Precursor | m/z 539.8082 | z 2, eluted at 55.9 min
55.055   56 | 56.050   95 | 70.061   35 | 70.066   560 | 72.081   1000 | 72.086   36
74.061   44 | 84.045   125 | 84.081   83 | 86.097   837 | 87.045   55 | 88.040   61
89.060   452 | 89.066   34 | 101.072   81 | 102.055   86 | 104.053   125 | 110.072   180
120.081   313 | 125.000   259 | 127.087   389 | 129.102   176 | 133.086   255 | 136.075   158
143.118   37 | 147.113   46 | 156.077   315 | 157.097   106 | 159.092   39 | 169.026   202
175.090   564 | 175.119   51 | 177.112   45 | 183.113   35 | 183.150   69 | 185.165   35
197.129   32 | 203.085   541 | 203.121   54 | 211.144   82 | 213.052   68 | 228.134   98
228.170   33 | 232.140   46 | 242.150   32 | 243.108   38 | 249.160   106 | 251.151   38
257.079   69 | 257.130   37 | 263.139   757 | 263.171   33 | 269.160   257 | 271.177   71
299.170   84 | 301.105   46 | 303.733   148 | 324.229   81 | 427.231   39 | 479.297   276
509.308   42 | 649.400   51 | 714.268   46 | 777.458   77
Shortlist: {"AMVGAGLPILH": "98%"}
Modifications: none
Theoretical neutral mass: 1077.6005 Da
Intensity explained: 54%
Cleavages seen: 6 of 10
Measured neutral mass: 1077.602 Da
Residues the ladder does not order: A1-M2, G4-A5, G6-L7, P8-I9
Identified fragments: immonium P (70.066); immonium V (72.081); immonium L/I (86.097); immonium M (104.053); immonium H (110.072); int(VG-CO) (129.102); y1 (156.077); int(VG) (157.097); a2 (175.090); int(LP-CO) (183.150); b2 (203.085); int(LP) (211.144); int(VGA) (228.134); int(AGL) (242.150); y2-H2O (251.151); y2 (269.160); int(GAGL) (299.170); int(LPI) (324.229); y4 (479.297); y6 (649.400); y8 (777.458)

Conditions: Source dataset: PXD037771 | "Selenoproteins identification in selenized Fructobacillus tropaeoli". Sample origin: Fructobacillus tropaeoli. Experimental condition: strain: CRL 2034; material: cell-free extract; medium: MRSf; time: 24 h growth; extract: size-exclusion chromatography selenium peak fraction, trypsin digest. For digestion, trypsin was used. MS instrument: Q Exactive HF | fragmentation: HCD.